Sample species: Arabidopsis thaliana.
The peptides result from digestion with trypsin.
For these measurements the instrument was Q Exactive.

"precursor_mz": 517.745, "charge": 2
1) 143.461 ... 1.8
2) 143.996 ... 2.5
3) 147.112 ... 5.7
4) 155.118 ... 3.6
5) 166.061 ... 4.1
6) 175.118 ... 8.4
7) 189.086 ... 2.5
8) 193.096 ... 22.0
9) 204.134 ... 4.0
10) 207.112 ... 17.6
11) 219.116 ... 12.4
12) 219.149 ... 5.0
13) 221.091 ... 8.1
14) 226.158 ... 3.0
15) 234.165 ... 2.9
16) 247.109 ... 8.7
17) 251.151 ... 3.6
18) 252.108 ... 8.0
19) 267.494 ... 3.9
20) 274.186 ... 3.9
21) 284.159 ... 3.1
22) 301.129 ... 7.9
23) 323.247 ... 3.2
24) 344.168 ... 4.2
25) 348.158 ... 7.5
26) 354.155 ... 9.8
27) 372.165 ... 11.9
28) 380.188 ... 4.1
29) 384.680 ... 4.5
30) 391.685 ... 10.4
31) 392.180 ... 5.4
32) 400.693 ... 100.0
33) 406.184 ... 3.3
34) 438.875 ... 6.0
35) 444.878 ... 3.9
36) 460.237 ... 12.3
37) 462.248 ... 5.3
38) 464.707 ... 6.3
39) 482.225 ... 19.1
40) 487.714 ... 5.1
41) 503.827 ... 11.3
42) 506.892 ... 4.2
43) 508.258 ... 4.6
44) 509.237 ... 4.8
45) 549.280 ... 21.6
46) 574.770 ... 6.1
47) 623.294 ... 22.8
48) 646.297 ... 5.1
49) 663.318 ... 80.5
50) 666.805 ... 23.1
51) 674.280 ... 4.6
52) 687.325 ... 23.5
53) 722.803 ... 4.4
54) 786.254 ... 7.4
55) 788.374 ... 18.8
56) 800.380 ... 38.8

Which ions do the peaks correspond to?
175.118 y1, 274.186 y2, 462.248 y4, 549.280 y5, 663.318 y6, 800.380 y7, 400.693 y7^2, 482.225 y8^2, 372.165 b3, 646.297 y6-17, 391.685 y7-18^2, 392.180 y7-17^2, 354.155 b3-18, 207.112 a2, 344.168 a3, 252.108 HN internal, 301.129 YH internal

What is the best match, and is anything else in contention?
* AYHNSMGVR	high

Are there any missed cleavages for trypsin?
No missed cleavages.